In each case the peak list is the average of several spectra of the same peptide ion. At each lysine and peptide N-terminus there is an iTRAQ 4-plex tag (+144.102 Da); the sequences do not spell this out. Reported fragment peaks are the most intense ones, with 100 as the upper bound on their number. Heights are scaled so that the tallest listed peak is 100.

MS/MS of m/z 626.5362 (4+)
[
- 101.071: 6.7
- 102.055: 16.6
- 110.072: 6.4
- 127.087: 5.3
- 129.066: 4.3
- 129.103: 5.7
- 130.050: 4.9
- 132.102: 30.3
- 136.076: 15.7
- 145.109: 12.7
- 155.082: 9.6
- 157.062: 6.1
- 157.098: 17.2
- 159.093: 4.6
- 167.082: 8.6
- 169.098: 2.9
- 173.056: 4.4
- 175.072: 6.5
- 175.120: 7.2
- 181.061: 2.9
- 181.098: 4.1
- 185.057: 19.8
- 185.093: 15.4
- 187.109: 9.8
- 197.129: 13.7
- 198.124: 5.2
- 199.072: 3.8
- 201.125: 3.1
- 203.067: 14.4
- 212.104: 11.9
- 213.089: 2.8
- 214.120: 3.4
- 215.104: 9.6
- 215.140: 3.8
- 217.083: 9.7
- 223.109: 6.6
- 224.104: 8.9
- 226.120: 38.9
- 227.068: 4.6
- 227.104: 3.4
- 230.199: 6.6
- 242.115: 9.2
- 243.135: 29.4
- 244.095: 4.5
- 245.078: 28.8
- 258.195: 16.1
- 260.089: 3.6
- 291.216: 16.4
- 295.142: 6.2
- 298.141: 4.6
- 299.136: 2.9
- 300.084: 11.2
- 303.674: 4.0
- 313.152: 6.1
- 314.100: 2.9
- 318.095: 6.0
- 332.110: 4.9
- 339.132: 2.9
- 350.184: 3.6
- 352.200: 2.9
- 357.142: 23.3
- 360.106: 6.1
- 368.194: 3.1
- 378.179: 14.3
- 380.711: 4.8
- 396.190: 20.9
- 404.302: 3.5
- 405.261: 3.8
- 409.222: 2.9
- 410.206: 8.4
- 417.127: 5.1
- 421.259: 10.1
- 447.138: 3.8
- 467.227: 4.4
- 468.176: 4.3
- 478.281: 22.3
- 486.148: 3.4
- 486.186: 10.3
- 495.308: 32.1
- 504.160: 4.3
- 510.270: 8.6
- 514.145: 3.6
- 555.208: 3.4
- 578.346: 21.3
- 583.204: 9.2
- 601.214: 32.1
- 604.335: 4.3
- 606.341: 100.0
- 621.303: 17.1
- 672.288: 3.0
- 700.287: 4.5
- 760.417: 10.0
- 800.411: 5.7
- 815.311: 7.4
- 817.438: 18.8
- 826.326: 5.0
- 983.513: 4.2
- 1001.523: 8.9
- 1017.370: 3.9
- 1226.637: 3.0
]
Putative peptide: LYGQPGGPSPQPSGDEDVDSDEL, probability 0.90
Mods: only the fixed ones
Molecular formula: C103[13C]3H159N26[15N]O43
Cleavages seen: 9 of 22
Identified fragments:
101.07,imm(Q)
102.06,imm(E)
132.10,y1
136.08,imm(Y)
145.11,whole tag
212.10,int PGG
224.10,int GPS-18
230.20,a1
242.12,int GPS
243.14,y2-18
258.20,b1
260.09,int SGD
295.14,int SPQ-18
299.14,int GGPS
300.08,int DSD-18
313.15,int SPQ
314.10,int SDE-18
318.10,int DSD
332.11,int SDE
357.14,int PSGD
360.11,int DED
396.19,int PGGPS
410.21,int PSPQ
417.13,int GDED
421.26,b2
447.14,int DSDE
467.23,int PQPSG
478.28,b3
486.19,int PSGDE
578.35,a4
601.21,int PSGDED
606.34,b4
760.42,b6
800.41,b7-17
817.44,b7
983.51,b9-18
1001.52,b9
1226.64,b11

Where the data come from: Sampled organism(s): Plasmodium falciparum. The technique used to fragment the peptides was HCD.